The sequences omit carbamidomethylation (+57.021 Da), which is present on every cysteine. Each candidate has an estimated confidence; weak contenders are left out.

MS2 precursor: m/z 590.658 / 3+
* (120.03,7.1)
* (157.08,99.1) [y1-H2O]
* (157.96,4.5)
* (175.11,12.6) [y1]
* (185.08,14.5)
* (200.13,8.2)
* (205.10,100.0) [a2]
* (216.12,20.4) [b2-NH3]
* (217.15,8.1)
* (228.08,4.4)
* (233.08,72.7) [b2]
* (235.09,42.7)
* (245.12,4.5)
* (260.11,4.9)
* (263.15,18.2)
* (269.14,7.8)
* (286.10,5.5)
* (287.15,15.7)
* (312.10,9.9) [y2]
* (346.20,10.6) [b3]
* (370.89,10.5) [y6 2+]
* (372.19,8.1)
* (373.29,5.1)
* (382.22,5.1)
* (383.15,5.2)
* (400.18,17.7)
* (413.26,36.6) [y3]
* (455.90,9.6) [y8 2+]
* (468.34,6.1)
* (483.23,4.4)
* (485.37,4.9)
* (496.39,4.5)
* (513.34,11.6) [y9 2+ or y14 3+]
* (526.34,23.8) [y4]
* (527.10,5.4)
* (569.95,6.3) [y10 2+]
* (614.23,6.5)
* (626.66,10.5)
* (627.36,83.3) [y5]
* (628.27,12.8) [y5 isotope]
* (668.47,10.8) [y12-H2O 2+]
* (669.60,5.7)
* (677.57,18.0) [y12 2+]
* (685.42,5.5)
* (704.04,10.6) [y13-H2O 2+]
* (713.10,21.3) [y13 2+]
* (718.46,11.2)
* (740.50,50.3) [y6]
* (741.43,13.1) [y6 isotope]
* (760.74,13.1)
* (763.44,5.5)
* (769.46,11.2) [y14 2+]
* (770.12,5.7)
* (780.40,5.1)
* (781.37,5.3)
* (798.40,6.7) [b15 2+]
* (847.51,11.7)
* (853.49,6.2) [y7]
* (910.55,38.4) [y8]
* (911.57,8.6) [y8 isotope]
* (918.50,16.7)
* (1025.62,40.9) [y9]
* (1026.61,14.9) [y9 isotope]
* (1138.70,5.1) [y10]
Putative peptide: TMIATNIDGLITITHR (prob. 0.99)
Molecular formula: C76H132N22O24S
Intensity explained: 71%
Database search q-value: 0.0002
Residues the ladder does not order: T1-M2, T5-N6

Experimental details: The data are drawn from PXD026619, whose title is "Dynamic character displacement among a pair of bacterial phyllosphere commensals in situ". Species in the dataset: Rhizobium sp. Leaf68 and Sphingomonas sp. Leaf257. The sample was digested using trypsin. Run on Orbitrap Fusion, fragmented with HCD. MS2 resolution: low (0.5 m/z tolerance).